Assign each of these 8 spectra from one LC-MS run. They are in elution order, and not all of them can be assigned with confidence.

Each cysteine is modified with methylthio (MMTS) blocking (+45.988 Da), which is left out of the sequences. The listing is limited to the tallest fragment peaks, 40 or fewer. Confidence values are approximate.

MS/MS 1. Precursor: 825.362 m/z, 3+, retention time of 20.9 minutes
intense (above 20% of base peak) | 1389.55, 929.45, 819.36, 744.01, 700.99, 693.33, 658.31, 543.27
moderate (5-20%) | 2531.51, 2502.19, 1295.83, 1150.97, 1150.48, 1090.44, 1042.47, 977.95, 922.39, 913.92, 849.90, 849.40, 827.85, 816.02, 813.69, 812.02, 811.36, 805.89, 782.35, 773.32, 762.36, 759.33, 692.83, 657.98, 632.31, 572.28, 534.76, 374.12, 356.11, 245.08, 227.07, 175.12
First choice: EDEEQESSRPSDRPAESQQNR
Probability: 90%
Cleavages seen: 8 of 20 | Neutral mass: 2473.064 Da
Identified fragments:
parent-H2O 3+	819.36
y19 3+	744.01
y9 2+	543.27
b12	1389.55
y8	929.45
y18 3+	700.99
y12 2+ iso1	693.33
y16-NH3 2+	913.92
b13 2+	773.32
y15-NH3 2+ iso1	849.90
y5	632.31
y12 2+	692.83
y1	175.12
y14-NH3 2+	805.89
y17-NH3 2+	977.95
y20 3+	782.35
b2-H2O	227.07
b3-H2O	356.11
y15-NH3 2+	849.40
y9-NH3 2+	534.76
y18-NH3 2+	1042.47
b2	245.08
b3	374.12
b20 2+	1150.48
y13-NH3 2+	762.36

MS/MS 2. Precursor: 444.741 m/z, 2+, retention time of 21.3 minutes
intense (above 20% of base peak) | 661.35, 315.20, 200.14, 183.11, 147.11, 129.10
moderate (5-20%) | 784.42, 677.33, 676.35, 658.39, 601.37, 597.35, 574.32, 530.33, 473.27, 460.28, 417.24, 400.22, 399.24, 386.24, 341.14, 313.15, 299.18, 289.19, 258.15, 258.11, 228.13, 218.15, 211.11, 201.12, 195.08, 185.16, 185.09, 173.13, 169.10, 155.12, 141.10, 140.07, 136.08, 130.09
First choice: NLSTSAPAK
Probability: 99%
Cleavages seen: 7 of 8 | Neutral mass: 887.467 Da
Identified fragments:
a2	200.14
y3	315.20
y7	661.35
y1	147.11
y1-H2O	129.10
y2	218.15
y5	473.27
y1-NH3	130.09
AP-CO internal	141.10
y4	386.24
y6	574.32
b2	228.13
AP internal	169.10
b2-NH3	211.11
y2-NH3	201.12
Likely co-fragmented peptide: ETGALQAAK, charge 2, m/z 444.74; its peaks: y3 289.19, y4 417.24, y5 530.33, y6 601.37, y7 658.39

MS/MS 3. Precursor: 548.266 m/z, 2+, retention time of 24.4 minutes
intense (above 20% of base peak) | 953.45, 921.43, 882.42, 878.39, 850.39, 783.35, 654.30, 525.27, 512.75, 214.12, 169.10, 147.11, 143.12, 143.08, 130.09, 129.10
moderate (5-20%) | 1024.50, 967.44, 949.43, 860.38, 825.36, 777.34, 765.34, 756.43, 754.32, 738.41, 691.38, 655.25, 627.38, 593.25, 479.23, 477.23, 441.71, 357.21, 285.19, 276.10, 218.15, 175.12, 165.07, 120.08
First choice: unassigned
Neutral mass: 1094.517 Da

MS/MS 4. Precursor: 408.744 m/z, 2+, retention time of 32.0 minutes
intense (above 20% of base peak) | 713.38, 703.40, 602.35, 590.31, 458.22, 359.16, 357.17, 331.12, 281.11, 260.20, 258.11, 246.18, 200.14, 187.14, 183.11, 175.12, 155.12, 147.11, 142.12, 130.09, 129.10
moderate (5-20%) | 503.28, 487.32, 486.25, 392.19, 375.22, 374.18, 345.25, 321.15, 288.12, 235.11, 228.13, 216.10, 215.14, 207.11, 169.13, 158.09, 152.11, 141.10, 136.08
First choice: LTDAAVVK
Probability: 95%
Cleavages seen: 6 of 7 | Neutral mass: 815.473 Da
Identified fragments:
y7	703.40
y1	147.11
a2	187.14
DAA internal	258.11
y6	602.35
y1-H2O	129.10
y2	246.18
DAAV internal	357.17
TDAA internal	359.16
y1-NH3	130.09
y5	487.32
b2	215.14
TDA internal	288.12
y3	345.25

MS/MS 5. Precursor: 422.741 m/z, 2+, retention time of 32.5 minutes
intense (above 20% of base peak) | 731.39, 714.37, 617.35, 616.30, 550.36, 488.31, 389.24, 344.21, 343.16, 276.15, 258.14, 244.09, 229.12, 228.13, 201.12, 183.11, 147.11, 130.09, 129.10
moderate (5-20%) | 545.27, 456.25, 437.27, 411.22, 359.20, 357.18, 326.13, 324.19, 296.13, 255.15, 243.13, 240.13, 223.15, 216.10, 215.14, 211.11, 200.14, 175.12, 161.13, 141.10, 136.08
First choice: INEVIEK
Probability: 98%
Cleavages seen: 6 of 6 | Neutral mass: 843.467 Da
Identified fragments:
y6	731.39
NEV internal	343.16
EV-CO internal	201.12
y3	389.24
NE internal	244.09
y2	276.15
y1	147.11
y2-H2O	258.14
y1-H2O	129.10
y6-NH3	714.37
y5	617.35
y4	488.31
EV internal	229.12
y1-NH3	130.09
b2	228.13
b4	456.25
b2-NH3	211.11
IE-CO internal	215.14
b3	357.18
a2	200.14
NE-CO internal	216.10
IE internal	243.13

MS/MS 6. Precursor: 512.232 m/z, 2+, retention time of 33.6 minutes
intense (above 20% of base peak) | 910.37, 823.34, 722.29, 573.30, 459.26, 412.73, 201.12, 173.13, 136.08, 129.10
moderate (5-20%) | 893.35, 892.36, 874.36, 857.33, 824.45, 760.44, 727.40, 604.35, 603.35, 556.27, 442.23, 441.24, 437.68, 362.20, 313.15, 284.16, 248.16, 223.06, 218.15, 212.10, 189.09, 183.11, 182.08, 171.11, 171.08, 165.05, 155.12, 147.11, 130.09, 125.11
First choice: LSTCNPNTK
Probability: 99%
Cleavages seen: 8 of 8 | Neutral mass: 1022.449 Da
Identified fragments:
y4	459.26
y8	910.37
y7	823.34
a2	173.13
y6	722.29
y5	573.30
b2	201.12
y1-H2O	129.10
y1	147.11
PNT internal	313.15
y4-NH3	442.23
NP internal	212.10
y2	248.16
b2-H2O	183.11
y4-H2O	441.24
y1-NH3	130.09
y8-H2O	892.36
b3-H2O	284.16
y3	362.20
ST-H2O internal	171.08
y5-NH3	556.27
y8-NH3	893.35
ST internal	189.09

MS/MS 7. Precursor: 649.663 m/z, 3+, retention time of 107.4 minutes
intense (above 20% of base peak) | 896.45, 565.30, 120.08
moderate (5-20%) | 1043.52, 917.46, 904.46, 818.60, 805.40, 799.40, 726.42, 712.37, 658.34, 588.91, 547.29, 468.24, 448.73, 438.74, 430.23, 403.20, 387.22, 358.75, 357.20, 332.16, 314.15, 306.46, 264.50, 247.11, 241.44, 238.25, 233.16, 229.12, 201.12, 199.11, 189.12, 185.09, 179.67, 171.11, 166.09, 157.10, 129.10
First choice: VM(+15.99)KPEGFVFPSFPSFSK
Probability: 99%
Cleavages seen: 8 of 16 | Neutral mass: 1945.967 Da
Identified fragments:
imm. F	120.08
y5	565.30
y8	896.45
y1-H2O	129.10
y7	799.40
y6	712.37
b7	805.40
FPS internal	332.16
y4	468.24
FPS-H2O internal	314.15
b8	904.46
y8 2+	448.73
y9	1043.52
b2	247.11
PS-CO internal	157.10
b7 2+	403.20
y5-H2O	547.29
PS internal	185.09

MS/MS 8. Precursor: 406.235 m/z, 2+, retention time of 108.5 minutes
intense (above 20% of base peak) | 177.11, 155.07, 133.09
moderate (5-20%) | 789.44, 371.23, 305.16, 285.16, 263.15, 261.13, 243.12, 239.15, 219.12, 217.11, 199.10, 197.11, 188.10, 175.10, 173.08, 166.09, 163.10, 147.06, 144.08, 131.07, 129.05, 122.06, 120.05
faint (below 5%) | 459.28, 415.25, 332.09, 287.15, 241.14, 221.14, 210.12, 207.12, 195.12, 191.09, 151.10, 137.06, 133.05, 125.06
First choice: not identified
Neutral mass: 810.455 Da

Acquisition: The sample under study is from Marchantia polymorpha. Proteins were subjected to digestion with trypsin. The mass spectrometer used was Orbitrap Exploris 480, with HCD as the fragmentation method.